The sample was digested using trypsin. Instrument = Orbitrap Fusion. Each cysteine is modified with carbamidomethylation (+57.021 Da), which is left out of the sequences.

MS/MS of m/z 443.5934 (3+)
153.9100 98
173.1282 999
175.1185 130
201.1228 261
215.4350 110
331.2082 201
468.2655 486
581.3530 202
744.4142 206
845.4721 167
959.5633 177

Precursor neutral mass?
Take the m/z, subtract 1.00728, multiply what remains by 3, and you get 1327.758 Da.

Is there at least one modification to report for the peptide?
No, nothing to report.

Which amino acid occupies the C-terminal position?
R = arginine.

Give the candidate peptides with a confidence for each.
AVTVLTYLHGVR, 0.99

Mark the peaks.
173.1282 internal-VT-CO | 468.2655 y4 | 201.1228 internal-VT | 744.4142 y6 | 581.3530 y5 | 331.2082 y3 | 845.4721 y7 | 175.1185 y1

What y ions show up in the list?
y1, y3, y4, y5, y6 and y7.

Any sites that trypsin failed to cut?
Count: 0.

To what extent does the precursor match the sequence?
The theoretical m/z is 443.5943, which gives an error of -2.1 ppm.

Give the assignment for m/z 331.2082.
The ion observed at m/z 331.2082 is y3. It represents the last 3 residues (GVR), charge 1+.